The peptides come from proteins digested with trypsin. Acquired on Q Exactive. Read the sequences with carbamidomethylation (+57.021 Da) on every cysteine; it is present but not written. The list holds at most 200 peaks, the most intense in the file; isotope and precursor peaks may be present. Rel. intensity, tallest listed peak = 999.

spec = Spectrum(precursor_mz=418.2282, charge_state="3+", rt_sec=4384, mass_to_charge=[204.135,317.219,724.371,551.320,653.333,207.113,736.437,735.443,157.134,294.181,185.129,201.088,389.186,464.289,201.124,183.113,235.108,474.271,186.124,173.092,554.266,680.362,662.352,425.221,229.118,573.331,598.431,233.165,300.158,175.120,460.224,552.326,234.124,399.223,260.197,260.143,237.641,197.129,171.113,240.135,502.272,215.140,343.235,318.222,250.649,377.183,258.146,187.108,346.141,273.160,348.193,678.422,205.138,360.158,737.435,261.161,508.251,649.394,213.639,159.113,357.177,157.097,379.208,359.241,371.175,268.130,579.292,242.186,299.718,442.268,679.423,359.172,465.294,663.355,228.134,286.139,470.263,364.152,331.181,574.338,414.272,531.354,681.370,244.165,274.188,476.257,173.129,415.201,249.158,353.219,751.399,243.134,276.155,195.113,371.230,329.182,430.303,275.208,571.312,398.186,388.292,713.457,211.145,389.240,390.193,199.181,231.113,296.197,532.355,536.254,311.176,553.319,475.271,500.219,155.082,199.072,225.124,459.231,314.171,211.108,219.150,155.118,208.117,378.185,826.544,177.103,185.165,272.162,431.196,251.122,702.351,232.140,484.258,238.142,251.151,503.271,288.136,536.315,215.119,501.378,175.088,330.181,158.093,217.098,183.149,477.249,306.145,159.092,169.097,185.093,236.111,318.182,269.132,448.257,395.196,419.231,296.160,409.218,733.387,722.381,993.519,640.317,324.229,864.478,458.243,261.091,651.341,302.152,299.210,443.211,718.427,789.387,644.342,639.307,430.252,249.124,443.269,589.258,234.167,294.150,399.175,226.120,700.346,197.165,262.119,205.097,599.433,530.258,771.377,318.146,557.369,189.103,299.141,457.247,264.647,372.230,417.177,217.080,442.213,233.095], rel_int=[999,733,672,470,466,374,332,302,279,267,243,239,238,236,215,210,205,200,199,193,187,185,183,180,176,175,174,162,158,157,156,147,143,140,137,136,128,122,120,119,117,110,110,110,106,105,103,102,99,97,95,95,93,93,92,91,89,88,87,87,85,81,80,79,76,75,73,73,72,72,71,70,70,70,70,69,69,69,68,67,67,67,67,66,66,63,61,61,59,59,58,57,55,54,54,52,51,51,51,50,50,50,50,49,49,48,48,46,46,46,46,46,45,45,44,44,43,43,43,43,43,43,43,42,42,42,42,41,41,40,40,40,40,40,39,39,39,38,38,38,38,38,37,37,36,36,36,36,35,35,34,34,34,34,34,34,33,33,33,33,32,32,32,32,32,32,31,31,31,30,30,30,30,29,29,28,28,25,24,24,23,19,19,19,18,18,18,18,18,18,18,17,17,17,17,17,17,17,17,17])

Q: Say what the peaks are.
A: 204.135 -> y2 +GK | 317.219 -> y3 +L | 159.113 -> y3(2+) | 464.289 -> y4 +F | 551.320 -> y5 +S | 680.362 -> y6 +E | 751.399 -> y7 +A | 864.478 -> y8 +I | 993.519 -> y9 +E | 260.143 -> b2 +MK | 389.186 -> b3 +E | 502.272 -> b4 +I | 702.351 -> b6 +AE | 789.387 -> b7 +S | 395.196 -> b7(2+) | 186.124 -> y2-H2O | 187.108 -> y2-NH3 | 299.210 -> y3-H2O | 662.352 -> y6-H2O | 733.387 -> y7-H2O | 371.175 -> b3-H2O | 484.258 -> b4-H2O | 771.377 -> b7-H2O | 296.160 -> internal-EIA-H2O | 314.171 -> internal-EIA | 318.182 -> internal-FLG | 330.181 -> internal-SFL-H2O | 346.141 -> internal-ESF-H2O | 348.193 -> internal-SFL | 353.219 -> internal-KEI-H2O | 364.152 -> internal-ESF | 371.230 -> internal-KEI | 442.268 -> internal-KEIA | 443.211 -> internal-EIAE | 205.138 -> y2 M+1 | 318.222 -> y3 M+1 | 372.230 -> internal-KEI M+1 | 390.193 -> b3 M+1 | 443.269 -> internal-KEIA M+1 | 465.294 -> y4 M+1 | 503.271 -> b4 M+1 | 552.326 -> y5 M+1 | 663.355 -> y6-H2O M+1 | 681.370 -> y6 M+1

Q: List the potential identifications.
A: MKEIAESFLGK (99%)

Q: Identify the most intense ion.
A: The identity of the m/z 204.135 peak is y2: the last 2 residues (GK), charge 1+.